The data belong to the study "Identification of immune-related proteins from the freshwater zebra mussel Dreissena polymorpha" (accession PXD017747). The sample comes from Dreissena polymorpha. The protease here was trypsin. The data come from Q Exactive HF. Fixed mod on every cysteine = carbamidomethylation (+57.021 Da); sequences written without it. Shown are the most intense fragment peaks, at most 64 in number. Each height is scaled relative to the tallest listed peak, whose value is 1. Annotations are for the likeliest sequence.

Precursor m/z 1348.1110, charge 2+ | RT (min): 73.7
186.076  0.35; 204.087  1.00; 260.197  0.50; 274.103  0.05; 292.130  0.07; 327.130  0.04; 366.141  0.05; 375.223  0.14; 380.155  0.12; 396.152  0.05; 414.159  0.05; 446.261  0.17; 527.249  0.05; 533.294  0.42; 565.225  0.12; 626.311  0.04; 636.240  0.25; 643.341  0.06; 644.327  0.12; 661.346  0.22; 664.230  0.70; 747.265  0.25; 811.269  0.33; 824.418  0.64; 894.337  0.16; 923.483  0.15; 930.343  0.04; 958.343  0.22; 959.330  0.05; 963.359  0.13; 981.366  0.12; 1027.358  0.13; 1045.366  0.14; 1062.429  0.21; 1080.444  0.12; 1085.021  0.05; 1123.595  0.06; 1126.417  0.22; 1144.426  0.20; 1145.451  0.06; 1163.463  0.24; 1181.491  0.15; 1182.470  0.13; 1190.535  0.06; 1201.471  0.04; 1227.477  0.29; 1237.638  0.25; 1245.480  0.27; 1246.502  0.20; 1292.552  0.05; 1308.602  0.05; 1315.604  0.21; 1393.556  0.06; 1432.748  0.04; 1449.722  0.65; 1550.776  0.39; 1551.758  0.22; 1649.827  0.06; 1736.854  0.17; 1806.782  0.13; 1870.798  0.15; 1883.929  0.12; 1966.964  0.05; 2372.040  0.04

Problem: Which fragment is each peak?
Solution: y2 +LK 260.197; y3 +D 375.223; y4 +A 446.261; y5 +S 533.294; y6 +Q 661.346; y7 +Y 824.418; y8 +V 923.483; y10 +SL 1123.595; y11 +N 1237.638; y13 +PD 1449.722; y14 +T 1550.776; y15 +V 1649.827; y16 +S 1736.854; y17 +F 1883.929; b11 1145.451; b12 +T 1246.502; y6-H2O 643.341; y6-NH3 644.327; b7-NH3 664.230; internal SAD 274.103; internal YQ 292.130; internal PDN 327.130; internal PDNS 414.159; internal PDNSLV 626.311

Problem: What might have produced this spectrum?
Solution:
- QDGGGEHMFSVTPDNSLVYQSADLK (0.90)

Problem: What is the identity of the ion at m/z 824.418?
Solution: The peak at m/z 824.418 is y7: the last 7 residues (YQSADLK), charge 1+.

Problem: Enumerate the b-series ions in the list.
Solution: b11 and b12.

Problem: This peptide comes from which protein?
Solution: Alpha-2-macroglobulin (DPMN_107739, A0A9D4K7I7), residues 1420 to 1444 (not unique: other genes encoding it, 2).